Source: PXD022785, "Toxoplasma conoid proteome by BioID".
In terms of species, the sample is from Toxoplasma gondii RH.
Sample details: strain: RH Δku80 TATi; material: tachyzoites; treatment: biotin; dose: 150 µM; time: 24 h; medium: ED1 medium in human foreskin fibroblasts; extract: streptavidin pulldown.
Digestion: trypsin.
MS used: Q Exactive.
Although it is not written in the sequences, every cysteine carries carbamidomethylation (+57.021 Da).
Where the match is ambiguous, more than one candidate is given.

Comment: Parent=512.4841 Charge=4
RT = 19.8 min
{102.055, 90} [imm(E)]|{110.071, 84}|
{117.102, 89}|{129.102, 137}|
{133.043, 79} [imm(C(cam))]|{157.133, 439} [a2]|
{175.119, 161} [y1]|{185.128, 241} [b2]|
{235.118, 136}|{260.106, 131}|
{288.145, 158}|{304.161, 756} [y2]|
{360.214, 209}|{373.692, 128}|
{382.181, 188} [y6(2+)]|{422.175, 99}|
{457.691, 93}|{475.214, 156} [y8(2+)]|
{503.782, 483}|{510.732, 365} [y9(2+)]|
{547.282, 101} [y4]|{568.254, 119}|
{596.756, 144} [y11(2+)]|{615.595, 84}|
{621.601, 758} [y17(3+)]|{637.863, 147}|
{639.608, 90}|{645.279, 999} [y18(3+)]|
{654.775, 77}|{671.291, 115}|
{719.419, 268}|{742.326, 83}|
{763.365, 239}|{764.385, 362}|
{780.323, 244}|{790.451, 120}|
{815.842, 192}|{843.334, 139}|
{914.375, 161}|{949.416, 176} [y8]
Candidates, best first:
#1 LACRPAADGDAGESEKDER, 99%
PTMs: only the fixed ones; Molecular formula: C80H131N27O34S; Mass error: +0.0 ppm; Backbone bonds with an ion: 9 of 18; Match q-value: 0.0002; Order not fixed by the main ion series: C3-D8, G9-D10, G12-E13, S14-E15, K16-D17